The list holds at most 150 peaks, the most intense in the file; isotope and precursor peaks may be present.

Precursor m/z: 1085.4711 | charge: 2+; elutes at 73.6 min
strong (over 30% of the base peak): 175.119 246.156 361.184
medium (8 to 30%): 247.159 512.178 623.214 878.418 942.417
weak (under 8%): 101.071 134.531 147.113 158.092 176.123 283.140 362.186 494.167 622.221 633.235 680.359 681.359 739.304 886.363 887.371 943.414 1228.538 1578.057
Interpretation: GPQLFHM[+15.9949]DPSGTFVQC[+47.9847]DAR
Assignment confidence: 90%
Mods: oxidation on M7 and trioxidation on C16 | Theoretical neutral mass: 2168.9255 Da | Precursor error: +1.0 ppm | Share of listed intensity explained: 92% | Cleavages seen: 8 of 18 | Taxon: Homo sapiens | Stretches of unproven order: G1-Q3, L4-H6, M7-D8, P9-F13, V14-Q15
Fragment assignments:
y1 175.119
y2 246.156
y3 361.184
y4 512.178
y6 739.304
y11 1228.538
b3 283.140
b6 680.359
b8 942.417
y1-NH3 158.092
y4-H2O 494.167
y5-H2O 622.221
y5-NH3 623.214
b8-CH4SO 878.418
imm. Q 101.071
y1 iso1 176.123
y2 iso1 247.159
y3 iso1 362.186
b8 iso1 943.414

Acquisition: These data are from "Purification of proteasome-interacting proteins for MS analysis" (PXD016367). Sample species: Homo sapiens. Sample conditions: strain: HCT116; material: cells; genotype: PSMD6-EGFP-3xFLAG knock-in (homozygous); treatment: formaldehyde cross-linking 0.2%; extract: anti-FLAG pull-down, FLAG peptide elution. Enzyme: trypsin. Recorded with HCD fragmentation (instrument: Q Exactive).